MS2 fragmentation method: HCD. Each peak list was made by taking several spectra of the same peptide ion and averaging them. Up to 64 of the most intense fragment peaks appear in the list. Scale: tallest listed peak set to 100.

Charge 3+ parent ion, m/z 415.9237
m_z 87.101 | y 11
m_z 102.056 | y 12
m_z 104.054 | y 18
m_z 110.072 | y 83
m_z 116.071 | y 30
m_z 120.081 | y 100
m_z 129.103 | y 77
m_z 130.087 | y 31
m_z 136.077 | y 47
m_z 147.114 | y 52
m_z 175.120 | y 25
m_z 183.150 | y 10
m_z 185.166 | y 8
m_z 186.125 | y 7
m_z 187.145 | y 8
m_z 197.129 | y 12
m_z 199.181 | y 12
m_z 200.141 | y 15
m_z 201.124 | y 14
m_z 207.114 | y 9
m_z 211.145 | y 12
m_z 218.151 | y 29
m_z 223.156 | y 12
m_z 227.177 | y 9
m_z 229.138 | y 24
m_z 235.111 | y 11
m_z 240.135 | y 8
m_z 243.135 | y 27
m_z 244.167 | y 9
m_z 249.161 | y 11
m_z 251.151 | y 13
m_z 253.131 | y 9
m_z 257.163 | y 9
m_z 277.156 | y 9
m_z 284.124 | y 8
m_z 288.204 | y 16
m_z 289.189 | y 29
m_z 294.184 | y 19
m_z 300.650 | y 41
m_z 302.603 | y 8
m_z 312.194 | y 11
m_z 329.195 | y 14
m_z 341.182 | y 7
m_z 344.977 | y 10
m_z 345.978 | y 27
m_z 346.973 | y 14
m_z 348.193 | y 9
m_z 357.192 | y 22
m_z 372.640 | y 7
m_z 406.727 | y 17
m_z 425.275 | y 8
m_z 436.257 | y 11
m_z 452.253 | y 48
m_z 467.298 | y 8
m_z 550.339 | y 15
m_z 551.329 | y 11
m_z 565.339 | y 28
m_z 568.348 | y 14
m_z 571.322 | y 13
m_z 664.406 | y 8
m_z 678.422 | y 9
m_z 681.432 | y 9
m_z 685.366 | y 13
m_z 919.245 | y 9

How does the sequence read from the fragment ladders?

With a charge of 3+, the precursor at m/z 415.9237 amounts to 1244.749 Da as a neutral molecule.

Series: y; read from: C-terminus; start: water plus a proton (19.018):
y1 147.114: +128.096 = K
y2 218.151: +71.037 = A
y3 289.189: +71.038 = A
y4 452.253: +163.064 = Y
y5 565.339: +113.086 = L/I
y6 678.422: +113.083 = L/I
The whole peptide (MH+) lies 567.33 above the last y ion, matching an open gap

Series: b; read from: N-terminus; start: a proton (1.007):
b2 257.163: +256.156 = a gap, perhaps K + Q
b4 467.298: +210.135 = a gap, perhaps L/I + P
b5 568.348: +101.050 = T
b6 681.432: +113.084 = L/I

Combined: <256.156><210.135>TLLYAAK. These steps give only the mass of each gap. L is written for L/I.

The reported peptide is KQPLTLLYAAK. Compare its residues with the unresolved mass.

KQ weighs 256.154, for the gap of 256.156.
PL weighs 210.137, for the gap of 210.135.
The peptide's calculated mass is 1244.749 Da.

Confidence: 0.99
Assigned peaks:
120.081  b2-H2O²⁺
129.103  y1-H2O
147.114  y1
452.253  y4
136.077  immonium Y
130.087  y1-NH3
289.189  y3
218.151  y2
565.339  y5
294.184  int. PLT-H2O
200.141  y2-H2O
201.124  y2-NH3
568.348  b5
312.194  int. PLT
681.432  b6
348.193  int. LYA
257.163  b2
678.422  y6
467.298  b4
240.135  b2-NH3
425.275  int. PLTL
664.406  b6-NH3